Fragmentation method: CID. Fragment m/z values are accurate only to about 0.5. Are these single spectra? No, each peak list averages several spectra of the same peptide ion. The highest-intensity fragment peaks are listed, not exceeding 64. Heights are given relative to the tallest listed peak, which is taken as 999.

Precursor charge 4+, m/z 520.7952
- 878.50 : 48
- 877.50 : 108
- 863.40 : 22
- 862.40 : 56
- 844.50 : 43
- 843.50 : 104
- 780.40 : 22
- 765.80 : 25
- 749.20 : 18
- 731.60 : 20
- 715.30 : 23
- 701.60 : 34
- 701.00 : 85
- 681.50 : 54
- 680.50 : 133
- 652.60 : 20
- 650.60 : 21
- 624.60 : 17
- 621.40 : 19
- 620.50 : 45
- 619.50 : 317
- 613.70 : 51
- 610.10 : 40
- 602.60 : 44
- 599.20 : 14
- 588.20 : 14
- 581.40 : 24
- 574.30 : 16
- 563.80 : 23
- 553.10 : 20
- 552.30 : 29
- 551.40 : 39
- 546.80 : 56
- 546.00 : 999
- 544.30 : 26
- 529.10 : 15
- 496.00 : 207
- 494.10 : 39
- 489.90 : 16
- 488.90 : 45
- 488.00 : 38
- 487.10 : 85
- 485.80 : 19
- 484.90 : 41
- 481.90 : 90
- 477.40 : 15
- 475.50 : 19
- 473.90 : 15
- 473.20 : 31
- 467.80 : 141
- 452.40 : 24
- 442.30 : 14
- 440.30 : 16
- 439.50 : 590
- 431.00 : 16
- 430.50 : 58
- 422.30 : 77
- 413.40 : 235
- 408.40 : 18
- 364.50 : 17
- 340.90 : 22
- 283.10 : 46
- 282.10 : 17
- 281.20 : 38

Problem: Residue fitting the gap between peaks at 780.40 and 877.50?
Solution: Observed 97.10, residue mass 97.05, matched to proline (P).

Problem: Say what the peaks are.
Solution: 546.00 [y11++], 439.50 [y8++], 619.50 [y12++], 413.40 [y12+++ or b7-H2O++], 496.00 [b8++], 467.80 [y13+++], 680.50 [b6+], 877.50 [y8+], 843.50 [b7+], 701.00 [y13++], 681.50 [b6+ isotope], 878.50 [y8+ isotope], 488.90 [y9++], 602.60 [b11++], 844.50 [b7+ isotope], 551.40 [b5+], 780.40 [y7+]

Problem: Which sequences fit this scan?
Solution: KIPIVEYFGGVPPVNVSHK (prob. 0.99)